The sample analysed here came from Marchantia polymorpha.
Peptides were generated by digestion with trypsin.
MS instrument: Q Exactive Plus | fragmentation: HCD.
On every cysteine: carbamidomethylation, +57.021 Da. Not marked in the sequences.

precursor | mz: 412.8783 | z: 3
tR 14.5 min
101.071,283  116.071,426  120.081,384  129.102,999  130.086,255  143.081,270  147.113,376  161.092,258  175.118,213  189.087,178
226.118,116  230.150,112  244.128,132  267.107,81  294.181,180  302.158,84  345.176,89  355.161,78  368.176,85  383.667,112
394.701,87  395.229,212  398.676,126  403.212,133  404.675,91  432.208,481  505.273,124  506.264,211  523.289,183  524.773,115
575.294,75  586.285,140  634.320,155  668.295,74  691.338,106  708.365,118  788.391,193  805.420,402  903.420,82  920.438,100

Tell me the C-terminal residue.
Lysine, K.

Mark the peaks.
101.071 -> immonium Q | 120.081 -> immonium F | 129.102 -> y1-H2O | 130.086 -> y1-NH3 | 147.113 -> y1 | 161.092 -> a2 | 189.087 -> b2 | 230.150 -> TK internal | 244.128 -> KD internal | 294.181 -> y2 | 345.176 -> TKD internal | 394.701 -> y7-NH3++ | 395.229 -> y3 | 403.212 -> y7++ | 432.208 -> b4 | 505.273 -> y4-H2O | 506.264 -> y4-NH3 | 523.289 -> y4 | 524.773 -> y9++ | 575.294 -> y10++ | 586.285 -> b6 | 634.320 -> y5-NH3 | 691.338 -> y6-NH3 | 708.365 -> y6 | 788.391 -> y7-NH3 | 805.420 -> y7 | 903.420 -> y8-NH3 | 920.438 -> y8

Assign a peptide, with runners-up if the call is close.
1) STKDPGQQTFK | confident, 99%

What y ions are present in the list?
y1, y2, y3, y4, y6, y7, y8, y9 and y10.

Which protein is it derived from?
peptidylprolyl isomerase (AXG93_2752s2110, A0A176VTS5), residues 41 to 51; number of other genes with the same peptide: 1.

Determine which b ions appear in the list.
b2, b4 and b6.

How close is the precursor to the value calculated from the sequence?
The error is -1.2 ppm, given a calculated m/z of 412.8788.